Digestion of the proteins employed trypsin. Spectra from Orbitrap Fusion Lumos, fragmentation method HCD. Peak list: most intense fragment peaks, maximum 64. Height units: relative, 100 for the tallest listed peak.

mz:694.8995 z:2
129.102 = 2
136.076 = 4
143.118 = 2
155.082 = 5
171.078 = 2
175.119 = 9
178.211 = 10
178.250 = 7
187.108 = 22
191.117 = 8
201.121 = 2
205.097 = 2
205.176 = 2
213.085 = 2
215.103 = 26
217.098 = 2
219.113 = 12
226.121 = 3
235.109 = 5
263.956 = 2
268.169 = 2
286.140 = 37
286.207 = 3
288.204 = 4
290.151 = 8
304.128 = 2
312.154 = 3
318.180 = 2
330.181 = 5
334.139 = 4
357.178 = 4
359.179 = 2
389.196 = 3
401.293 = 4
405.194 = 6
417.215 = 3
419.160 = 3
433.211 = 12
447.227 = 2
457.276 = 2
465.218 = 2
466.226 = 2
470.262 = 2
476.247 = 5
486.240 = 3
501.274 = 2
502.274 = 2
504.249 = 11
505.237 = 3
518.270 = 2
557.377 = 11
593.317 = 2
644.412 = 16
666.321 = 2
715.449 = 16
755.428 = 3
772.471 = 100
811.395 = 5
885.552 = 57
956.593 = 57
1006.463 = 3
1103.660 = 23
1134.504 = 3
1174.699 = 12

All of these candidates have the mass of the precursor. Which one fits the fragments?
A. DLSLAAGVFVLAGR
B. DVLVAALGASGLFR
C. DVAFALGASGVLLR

C, i.e. DVAFALGASGVLLR.

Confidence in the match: high
Fragment ions:
772.471 y8
885.552 y9
956.593 y10
286.140 b3
215.103 b2
1103.660 y11
187.108 a2
715.449 y7
644.412 y6
433.211 b4
1174.699 y12
219.113 int. AF
557.377 y5
504.249 b5
175.119 y1
191.117 int. AF-28
290.151 int. AFA
401.293 y3
288.204 y2
486.240 b5-18
318.180 int. VAF